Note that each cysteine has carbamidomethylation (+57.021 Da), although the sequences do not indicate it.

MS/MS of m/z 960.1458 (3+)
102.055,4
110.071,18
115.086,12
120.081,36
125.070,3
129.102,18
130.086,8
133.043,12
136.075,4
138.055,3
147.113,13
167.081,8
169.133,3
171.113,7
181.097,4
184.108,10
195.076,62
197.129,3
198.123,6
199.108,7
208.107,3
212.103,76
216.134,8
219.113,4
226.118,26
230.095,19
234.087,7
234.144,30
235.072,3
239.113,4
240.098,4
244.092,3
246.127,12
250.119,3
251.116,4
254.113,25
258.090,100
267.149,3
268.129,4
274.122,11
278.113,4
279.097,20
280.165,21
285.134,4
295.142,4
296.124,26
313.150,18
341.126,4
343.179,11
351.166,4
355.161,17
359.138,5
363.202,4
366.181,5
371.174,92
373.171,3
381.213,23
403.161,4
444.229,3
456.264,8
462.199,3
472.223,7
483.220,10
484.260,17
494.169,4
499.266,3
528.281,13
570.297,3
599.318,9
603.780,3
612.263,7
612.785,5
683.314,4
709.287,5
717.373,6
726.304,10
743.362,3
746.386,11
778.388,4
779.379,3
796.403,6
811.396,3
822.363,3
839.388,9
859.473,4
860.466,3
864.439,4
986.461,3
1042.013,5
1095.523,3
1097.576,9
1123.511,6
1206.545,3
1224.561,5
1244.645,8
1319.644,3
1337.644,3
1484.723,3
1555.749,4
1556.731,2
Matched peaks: 102.055 is imm(E) | 110.071 is imm(H) | 120.081 is imm(F) | 129.102 is y_1-H2O | 130.086 is y_1-NH3 | 133.043 is imm(C(cam)) | 147.113 is y_1 | 184.108 is a_2 | 195.076 is b_2-NH3 | 212.103 is b_2 | 216.134 is y_2-H2O | 234.144 is y_2 | 295.142 is b_3-H2O | 296.124 is b_3-NH3 | 313.150 is b_3 | 341.126 is internal-TPC-H2O | 355.161 is internal-PQE | 359.138 is internal-TPC | 363.202 is y_3-H2O | 366.181 is internal-FAF | 371.174 is internal-PCI | 381.213 is y_3 | 472.223 is internal-TPCI | 483.220 is internal-PQEQ | 484.260 is internal-PCII | 499.266 is internal-IFHT | 528.281 is y_4 | 599.318 is y_5 | 612.263 is internal-PQEQE | 683.314 is b_6 | 726.304 is internal-PQEQEN | 746.386 is y_6 | 778.388 is b_7-H2O | 779.379 is b_7-NH3 | 796.403 is b_7 | 859.473 is y_7 | 1042.013 is y_17^2 | 1097.576 is y_9 | 1244.645 is y_10
Proposed peptide: NPTPCIIPQEQENIFHTIFAFFSK [confident, 99%]
Modified residues: only the fixed ones; Formula: C134H196N32O37S; Monoisotopic mass: 2877.4160 Da; Explained intensity: 57%; Cleavages seen: 13 of 23; Order not fixed by the main ion series: N1-P2, P4-I6, P8-I14, H16-T17

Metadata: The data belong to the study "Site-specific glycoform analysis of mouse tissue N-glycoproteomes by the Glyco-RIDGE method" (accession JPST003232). Sample organism: Mus musculus. Proteins were subjected to digestion with trypsin. Instrument | LTQ Orbitrap Velos.